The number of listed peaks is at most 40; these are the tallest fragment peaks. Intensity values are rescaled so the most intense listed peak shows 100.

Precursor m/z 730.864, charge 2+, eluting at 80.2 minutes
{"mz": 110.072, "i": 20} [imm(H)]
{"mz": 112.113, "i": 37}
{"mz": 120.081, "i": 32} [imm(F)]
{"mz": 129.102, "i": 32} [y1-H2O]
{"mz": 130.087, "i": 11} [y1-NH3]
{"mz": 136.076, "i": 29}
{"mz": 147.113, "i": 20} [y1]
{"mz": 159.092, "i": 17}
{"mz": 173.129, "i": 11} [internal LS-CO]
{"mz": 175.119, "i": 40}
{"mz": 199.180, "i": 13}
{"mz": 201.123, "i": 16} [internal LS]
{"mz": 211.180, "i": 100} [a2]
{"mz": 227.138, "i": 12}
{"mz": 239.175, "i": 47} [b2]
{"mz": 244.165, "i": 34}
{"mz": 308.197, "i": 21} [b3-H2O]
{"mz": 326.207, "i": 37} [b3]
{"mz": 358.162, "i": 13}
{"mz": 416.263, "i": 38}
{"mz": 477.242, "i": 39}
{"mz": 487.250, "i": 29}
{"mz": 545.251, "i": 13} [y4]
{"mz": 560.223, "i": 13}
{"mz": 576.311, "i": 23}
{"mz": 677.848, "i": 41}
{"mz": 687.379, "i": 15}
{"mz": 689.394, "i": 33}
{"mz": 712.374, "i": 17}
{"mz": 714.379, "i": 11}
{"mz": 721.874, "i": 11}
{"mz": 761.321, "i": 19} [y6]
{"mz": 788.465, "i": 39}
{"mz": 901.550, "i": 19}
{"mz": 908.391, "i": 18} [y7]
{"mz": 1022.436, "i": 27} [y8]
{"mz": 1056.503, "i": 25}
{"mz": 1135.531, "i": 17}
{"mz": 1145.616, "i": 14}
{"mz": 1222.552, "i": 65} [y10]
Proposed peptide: [Delta:H(2)C(2)]-VLSLNFSEC[Carbamidomethyl]HTK (prob. 0.80)

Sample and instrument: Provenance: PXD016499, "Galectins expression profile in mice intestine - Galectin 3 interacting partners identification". This one is from Mus musculus. The proteins were cleaved with trypsin. Fragment ions were generated by HCD.